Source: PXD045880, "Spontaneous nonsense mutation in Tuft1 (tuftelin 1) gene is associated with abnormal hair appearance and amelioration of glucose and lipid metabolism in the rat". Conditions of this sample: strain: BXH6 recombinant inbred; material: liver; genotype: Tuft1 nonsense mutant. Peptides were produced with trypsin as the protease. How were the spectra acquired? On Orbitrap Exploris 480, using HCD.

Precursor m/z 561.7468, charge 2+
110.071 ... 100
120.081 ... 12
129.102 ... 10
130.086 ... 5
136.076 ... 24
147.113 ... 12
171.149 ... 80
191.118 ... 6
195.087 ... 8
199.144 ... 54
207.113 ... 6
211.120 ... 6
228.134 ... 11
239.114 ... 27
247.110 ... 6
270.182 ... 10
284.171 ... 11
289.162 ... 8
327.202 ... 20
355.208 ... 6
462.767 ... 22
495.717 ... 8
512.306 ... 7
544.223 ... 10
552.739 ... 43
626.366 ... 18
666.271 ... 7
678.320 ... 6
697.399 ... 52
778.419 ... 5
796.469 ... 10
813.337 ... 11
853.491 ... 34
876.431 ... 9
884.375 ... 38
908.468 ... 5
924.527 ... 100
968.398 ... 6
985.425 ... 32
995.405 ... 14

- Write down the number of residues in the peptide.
  It contains 9 residues.

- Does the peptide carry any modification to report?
  Yes; methylthio (MMTS) blocking on C6.

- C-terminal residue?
  Asparagine, written N.

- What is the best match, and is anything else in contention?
  HTAFIC(mmts)DRN - 99%

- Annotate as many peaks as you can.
  110.071 = Imm-H; 120.081 = Imm-F; 211.120 = a2; 239.114 = b2; 289.162 = y2; 495.717 = b8++; 552.739 = prec-H2O++; 666.271 = y5; 813.337 = y6; 884.375 = y7; 968.398 = y8-NH3; 985.425 = y8
Likely also present: VVAGVASALAHK (2+), giving 147.113 = y1; 199.144 = b2; 270.182 = b3; 284.171 = y2; 327.202 = b4; 355.208 = y3; 626.366 = y6; 697.399 = y7; 796.469 = y8; 853.491 = y9; 924.527 = y10